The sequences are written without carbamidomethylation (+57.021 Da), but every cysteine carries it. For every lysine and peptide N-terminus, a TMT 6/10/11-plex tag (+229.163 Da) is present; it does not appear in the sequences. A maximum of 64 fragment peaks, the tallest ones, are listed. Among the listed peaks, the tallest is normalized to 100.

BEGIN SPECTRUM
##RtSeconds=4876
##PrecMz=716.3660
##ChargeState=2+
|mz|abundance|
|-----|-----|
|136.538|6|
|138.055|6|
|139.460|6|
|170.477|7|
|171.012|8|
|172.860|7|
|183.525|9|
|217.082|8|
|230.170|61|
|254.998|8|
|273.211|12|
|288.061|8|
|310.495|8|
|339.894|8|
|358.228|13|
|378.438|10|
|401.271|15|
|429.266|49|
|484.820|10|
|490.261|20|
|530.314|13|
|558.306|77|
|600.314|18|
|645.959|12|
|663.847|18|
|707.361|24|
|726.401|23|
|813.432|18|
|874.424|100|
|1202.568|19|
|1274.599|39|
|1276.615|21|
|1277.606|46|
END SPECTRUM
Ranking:
  AGAEPASEREVS	99%
Formula: C56[13C]4H99N16[15N]O23 | Theoretical neutral mass: 1430.7204 Da | Precursor mass error: -2.1 ppm
Peaks accounted for: 217.082 is SE internal | 230.170 is tag ion | 273.211 is a1 | 358.228 is b2 | 401.271 is a3 | 429.266 is b3 | 490.261 is y4 | 530.314 is a4 | 558.306 is b4 | 663.847 is b11++ | 707.361 is parent-H2O++ | 726.401 is b6 | 813.432 is b7 | 874.424 is y8

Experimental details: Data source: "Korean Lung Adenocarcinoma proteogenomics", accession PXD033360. Organism of origin: Homo sapiens. Digest: trypsin. Spectra were recorded on Q Exactive using HCD fragmentation.